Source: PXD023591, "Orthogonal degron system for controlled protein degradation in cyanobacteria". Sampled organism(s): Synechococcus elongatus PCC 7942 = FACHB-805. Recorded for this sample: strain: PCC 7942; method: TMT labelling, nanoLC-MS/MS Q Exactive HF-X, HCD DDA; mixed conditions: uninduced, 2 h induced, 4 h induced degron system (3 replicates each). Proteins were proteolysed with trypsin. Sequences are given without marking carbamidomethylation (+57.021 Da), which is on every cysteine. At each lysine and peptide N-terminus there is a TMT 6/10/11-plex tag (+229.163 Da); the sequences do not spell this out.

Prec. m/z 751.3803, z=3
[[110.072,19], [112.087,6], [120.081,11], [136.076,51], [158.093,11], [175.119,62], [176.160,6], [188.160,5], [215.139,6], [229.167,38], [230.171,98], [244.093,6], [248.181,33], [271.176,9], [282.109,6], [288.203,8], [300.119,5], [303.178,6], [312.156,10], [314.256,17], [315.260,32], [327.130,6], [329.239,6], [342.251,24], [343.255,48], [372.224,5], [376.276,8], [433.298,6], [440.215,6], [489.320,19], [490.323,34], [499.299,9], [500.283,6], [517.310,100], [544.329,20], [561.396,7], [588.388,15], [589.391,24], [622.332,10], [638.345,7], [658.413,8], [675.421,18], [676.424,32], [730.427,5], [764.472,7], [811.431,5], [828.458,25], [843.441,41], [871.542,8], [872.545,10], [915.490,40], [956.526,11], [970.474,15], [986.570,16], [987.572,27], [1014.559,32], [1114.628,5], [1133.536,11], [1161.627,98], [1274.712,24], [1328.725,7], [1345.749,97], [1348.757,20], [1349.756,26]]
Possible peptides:
1. VTNPSDIYYGYQGYVQR	99%
PTMs: only the fixed ones
Intensity explained: 25%
Backbone bonds with an ion: 9 of 16
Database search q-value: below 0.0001
Order not shown by the fragments: T2-N3, P4-D6, G10-Q12, G13-V15
Assigned peaks: y1 (175.119), y2 (303.178), y5 (622.332), y8 (970.474), y9 (1133.536), b1 (329.239), b3 (544.329), b6 (843.441), b7 (956.526), y1-NH3 (158.093), imm R-NH3 (112.087), imm Y (136.076), whole tag (230.171)